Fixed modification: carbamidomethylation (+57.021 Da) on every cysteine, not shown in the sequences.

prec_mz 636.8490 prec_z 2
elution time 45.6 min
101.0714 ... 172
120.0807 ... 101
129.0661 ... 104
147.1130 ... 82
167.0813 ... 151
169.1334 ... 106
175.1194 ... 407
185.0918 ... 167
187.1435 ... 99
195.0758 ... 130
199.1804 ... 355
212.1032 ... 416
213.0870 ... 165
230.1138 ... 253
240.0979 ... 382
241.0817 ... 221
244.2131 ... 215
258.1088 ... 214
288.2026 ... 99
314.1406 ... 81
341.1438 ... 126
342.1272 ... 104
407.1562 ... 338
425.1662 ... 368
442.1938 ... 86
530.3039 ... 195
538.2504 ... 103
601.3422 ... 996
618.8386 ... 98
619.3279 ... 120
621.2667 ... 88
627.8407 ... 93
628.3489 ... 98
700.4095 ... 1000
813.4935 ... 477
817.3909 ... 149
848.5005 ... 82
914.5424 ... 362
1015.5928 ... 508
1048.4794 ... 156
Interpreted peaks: y1 (175.1194), y2 (288.2026), y4 (530.3039), y5 (601.3422), y6 (700.4095), y7 (813.4935), y8 (914.5424), y9 (1015.5928), b2 (258.1088), b2-H2O (240.0979), b2-NH3 (241.0817), b3-H2O (341.1438), b3-NH3 (342.1272), b4-H2O (442.1938), a1 (101.0714), a2 (230.1138), prec-H2O^2+ (627.8407)
Matches:
  QETTLVANQLR (confidence 99%)
Monoisotopic mass: 1271.6834 Da; Precursor mass error: +0.1 ppm; From protein: Lysosomal alpha-mannosidase (MAN2B1, O00754); Residues: 952-962; Species: Homo sapiens; Precursor neutral mass: 1271.683 Da

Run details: The sample was sourced from Homo sapiens. Experimental condition: material: primary macrophages; treatment: uninfected; time: 6 h; extract: phosphopeptide enrichment (iron affinity); method: Q Exactive positive DDA top10 HCD, 110 min gradient. Peptides were fragmented with HCD.